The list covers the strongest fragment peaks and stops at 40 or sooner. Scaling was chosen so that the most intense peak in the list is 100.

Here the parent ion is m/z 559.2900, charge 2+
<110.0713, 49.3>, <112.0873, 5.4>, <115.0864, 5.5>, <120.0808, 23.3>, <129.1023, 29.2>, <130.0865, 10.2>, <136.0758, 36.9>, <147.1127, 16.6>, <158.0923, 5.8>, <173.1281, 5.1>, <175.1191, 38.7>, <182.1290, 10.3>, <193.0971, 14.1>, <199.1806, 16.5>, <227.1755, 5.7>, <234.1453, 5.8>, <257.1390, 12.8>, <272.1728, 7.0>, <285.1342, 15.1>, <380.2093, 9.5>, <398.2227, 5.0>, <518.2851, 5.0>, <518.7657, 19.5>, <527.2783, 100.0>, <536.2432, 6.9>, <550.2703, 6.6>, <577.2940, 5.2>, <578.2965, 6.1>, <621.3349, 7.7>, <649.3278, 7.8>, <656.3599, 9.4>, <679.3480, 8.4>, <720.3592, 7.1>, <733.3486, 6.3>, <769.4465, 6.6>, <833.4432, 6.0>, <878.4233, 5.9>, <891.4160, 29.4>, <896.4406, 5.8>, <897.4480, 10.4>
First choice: HFLPEM[Oxidation]LSK, probability 60%
Fragment matches: [(147.1127, "y1"), (234.1453, "y2"), (720.3592, "y6"), (833.4432, "y7"), (285.1342, "b2"), (398.2227, "b3"), (129.1023, "y1-H2O"), (130.0865, "y1-NH3"), (656.3599, "y6-CH4SO"), (769.4465, "y7-CH4SO"), (380.2093, "b3-H2O"), (257.1390, "a2"), (110.0713, "immonium H"), (120.0808, "immonium F")]

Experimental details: Biological source: Homo sapiens. The sample: material: integrin adhesion complexes from keratinocytes; time: 72 h culture; extract: DTBP-crosslinked integrin adhesion complex isolation, in-gel trypsin digestion. Digestion enzyme: trypsin. The spectra were recorded on Q Exactive HF.